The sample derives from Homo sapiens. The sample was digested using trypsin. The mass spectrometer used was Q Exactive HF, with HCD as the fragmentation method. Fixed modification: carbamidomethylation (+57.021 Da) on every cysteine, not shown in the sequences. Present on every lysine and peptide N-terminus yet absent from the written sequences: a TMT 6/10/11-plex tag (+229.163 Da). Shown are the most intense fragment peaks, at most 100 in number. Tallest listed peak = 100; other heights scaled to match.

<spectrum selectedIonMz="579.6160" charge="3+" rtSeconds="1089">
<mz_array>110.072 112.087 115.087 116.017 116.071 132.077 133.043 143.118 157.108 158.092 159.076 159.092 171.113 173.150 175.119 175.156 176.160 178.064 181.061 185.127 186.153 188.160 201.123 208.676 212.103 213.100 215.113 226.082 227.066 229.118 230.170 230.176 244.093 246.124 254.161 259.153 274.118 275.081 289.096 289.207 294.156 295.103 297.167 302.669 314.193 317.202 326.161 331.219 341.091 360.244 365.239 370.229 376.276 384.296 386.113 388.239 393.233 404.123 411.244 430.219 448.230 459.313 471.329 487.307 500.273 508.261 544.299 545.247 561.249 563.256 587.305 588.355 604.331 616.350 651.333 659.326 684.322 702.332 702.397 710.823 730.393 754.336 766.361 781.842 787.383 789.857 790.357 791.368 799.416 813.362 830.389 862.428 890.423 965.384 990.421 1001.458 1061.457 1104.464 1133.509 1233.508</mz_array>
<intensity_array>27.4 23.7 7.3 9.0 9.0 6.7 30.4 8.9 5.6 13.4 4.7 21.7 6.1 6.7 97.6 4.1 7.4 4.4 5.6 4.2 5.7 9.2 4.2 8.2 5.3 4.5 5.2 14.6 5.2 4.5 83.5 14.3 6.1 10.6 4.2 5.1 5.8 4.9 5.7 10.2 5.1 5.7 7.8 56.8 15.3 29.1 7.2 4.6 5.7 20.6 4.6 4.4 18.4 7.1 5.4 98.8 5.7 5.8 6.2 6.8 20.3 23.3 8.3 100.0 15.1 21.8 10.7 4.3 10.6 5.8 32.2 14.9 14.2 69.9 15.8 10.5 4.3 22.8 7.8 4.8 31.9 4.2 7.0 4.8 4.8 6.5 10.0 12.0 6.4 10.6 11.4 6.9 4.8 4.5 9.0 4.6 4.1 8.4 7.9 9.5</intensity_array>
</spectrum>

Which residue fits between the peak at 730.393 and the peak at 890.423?
Observed difference: 160.030. Matching residue: cysteine (C) with carbamidomethylation. Residue mass: 160.031.

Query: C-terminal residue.
Arginine, written R.

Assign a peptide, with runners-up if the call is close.
SAVENCQDSWRR
P(correct): 99%
Runners-up: none found

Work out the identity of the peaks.
imm(R-NH3) 112.087
imm(C(cam)) 133.043
int(AV-CO) 143.118
y1-H2O 157.108
y1-NH3 158.092
imm(W) 159.092
int(AV) 171.113
y1 175.119
int(VE-CO) 201.123
int(EN-H2O) 226.082
int(VE) 229.118
tag ion 230.170
int(EN) 244.093
int(SW-CO) 246.124
y3^2 259.153
int(SW) 274.118
int(NC) 275.081
int(CQ) 289.096
a1 289.207
y4-NH3^2 294.156
y4^2 302.669
y2-NH3 314.193
b1 317.202
y2 331.219
a2 360.244
b2-H2O 370.229
int(ENC-H2O) 386.113
b2 388.239
int(ENC) 404.123
int(SWR) 430.219
a3 459.313
b3 487.307
y3-NH3 500.273
int(DSWR) 545.247
y8^2 561.249
y4-NH3 587.305
a4 588.355
y4 604.331
b4 616.350
y5-NH3 702.332
a5 702.397
y11^2 710.823
b5 730.393
y6-NH3 830.389
a6 862.428
b6 890.423
y7-NH3 990.421
b7-NH3 1001.458
y8-NH3 1104.464
b8 1133.509
y9-NH3 1233.508

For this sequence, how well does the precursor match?
The calculated value is m/z 579.6160, and the resulting error is -0.1 ppm.